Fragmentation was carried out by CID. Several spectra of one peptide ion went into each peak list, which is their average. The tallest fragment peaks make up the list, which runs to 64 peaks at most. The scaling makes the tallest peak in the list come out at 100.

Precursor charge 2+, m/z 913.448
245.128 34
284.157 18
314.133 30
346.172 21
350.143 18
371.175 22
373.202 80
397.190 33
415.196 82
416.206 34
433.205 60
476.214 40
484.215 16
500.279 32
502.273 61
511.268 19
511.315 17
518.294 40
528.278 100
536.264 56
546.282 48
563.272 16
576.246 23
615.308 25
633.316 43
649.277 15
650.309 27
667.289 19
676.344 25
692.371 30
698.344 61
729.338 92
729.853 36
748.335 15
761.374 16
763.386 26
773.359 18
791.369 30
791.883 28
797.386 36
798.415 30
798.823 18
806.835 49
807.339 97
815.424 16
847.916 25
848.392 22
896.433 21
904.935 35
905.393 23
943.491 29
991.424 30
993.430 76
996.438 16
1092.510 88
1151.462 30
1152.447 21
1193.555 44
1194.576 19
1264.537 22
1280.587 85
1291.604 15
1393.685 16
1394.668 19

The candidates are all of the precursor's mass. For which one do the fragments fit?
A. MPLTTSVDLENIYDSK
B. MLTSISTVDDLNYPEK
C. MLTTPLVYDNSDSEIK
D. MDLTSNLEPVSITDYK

MLTSISTVDDLNYPEK, option B.

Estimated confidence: high, 99%
Fragment annotation: b5-H2O = 528.278, y9 = 1092.510, y11 = 1280.587, b4-H2O = 415.196, y3 = 373.202, y8 = 993.430, b4 = 433.205, y4 = 536.264, b5 = 546.282, y10 = 1193.555, b6 = 633.316, a5 = 518.294, precursor-NH3 2+ = 904.935, b2 = 245.128, b4-H2O 13C = 416.206, y14 2+ = 791.369, y14 2+ 13C = 791.883, y5 = 650.309, y6 = 763.386, y15 2+ = 847.916, b6-H2O = 615.308, b3 = 346.172, y12 13C = 1394.668, y10 13C = 1194.576, b8-H2O = 815.424, y12 = 1393.685